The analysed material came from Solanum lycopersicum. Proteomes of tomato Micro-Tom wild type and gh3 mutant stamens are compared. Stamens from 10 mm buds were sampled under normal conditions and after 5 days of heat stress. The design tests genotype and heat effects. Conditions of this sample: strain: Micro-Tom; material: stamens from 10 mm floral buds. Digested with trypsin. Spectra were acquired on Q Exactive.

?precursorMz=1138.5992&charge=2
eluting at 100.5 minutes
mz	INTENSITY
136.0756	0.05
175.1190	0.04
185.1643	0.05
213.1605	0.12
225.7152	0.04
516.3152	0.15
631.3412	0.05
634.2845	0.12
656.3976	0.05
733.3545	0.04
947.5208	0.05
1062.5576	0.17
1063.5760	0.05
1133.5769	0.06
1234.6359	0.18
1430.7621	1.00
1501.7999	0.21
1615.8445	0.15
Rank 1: IVLDGYNAPVTAGNFIDLVER
Probability correct: 99%
Elemental formula: C103H162N26O32
Precursor mass error: -0.4 ppm
Explained intensity: 84%
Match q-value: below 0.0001
Source protein: peptidylprolyl isomerase (A0A3Q7FAE2)
Order not shown by the fragments: I1-V2, L3-Y6, P9-V10, T11-A12, G13-I16, L18-E20
Assigned peaks: 1430.76 = y13, 1501.80 = y14, 1234.64 = y11, 1062.56 = y9, 1615.84 = y15, 516.32 = y4, 213.16 = b2, 185.16 = a2, 136.08 = immonium Y, 631.34 = y5, 175.12 = y1